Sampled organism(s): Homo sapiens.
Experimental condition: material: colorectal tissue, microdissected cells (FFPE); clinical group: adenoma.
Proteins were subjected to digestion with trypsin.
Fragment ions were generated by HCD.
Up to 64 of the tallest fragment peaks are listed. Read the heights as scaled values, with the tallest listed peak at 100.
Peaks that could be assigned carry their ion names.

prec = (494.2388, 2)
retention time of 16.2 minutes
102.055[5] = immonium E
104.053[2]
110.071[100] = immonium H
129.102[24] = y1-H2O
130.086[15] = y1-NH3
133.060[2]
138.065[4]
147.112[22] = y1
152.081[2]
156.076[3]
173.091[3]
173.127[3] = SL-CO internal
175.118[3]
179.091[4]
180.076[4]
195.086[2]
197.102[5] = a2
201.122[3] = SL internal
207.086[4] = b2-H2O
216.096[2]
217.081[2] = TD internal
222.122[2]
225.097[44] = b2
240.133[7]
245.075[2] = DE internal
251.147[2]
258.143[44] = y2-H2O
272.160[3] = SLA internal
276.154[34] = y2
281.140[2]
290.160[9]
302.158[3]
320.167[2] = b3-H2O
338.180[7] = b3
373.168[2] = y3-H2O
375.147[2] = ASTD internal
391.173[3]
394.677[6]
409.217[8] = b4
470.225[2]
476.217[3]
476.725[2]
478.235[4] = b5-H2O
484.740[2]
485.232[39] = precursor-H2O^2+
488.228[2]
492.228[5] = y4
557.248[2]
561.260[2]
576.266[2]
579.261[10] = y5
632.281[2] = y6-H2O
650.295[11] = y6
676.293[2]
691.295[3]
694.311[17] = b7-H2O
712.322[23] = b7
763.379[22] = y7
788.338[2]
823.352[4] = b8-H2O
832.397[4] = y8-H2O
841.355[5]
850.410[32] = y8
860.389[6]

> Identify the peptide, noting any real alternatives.
HSLASTDEK
Confidence: 0.99
Runners-up: -